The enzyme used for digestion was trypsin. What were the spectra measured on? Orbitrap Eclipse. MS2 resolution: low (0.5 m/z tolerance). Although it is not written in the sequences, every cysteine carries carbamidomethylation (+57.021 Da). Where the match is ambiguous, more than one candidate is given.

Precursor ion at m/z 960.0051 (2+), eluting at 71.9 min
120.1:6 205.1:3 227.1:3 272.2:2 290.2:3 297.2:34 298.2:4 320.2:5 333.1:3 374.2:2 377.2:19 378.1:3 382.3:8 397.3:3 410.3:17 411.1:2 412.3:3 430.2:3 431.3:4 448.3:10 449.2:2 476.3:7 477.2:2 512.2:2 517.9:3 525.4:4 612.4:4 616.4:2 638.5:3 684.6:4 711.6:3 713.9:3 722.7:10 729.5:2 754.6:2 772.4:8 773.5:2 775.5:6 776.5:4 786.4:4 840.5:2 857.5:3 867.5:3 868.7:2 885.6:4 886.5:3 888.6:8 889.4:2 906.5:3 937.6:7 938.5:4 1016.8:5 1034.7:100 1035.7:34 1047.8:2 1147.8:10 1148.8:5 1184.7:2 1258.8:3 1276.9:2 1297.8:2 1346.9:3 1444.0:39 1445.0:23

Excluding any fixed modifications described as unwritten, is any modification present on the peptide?
Negative.

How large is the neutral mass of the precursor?
The neutral mass is 1917.996 Da, from (m/z − 1.00728) × 2.

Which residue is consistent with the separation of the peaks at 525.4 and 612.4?
A difference of 87.0 is observed; it matches serine (S), residue mass 87.0.

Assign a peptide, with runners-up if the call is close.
{"DGFGVPAQIPPEVSQHIK": "near certain, 99%"}

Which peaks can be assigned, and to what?
397.3: y3 | 525.4: y4 | 612.4: y5 | 711.6: y6 | 840.5: y7 | 937.6: y8 | 1034.7: y9 | 517.9: y9^2 | 1147.8: y10 | 638.5: y11^2 | 1346.9: y12 | 1444.0: y13 | 722.7: y13^2 | 320.2: b3 | 377.2: b4 | 476.3: b5 | 772.4: b8 | 885.6: b9 | 1258.8: y11-17 | 867.5: b9-18 | 448.3: a5 | 616.4: a7 | 857.5: a9 | 120.1: immonium F | 378.1: b4+i | 477.2: b5+i | 773.5: b8+i | 938.5: y8+i | 1035.7: y9+i | 1148.8: y10+i | 1445.0: y13+i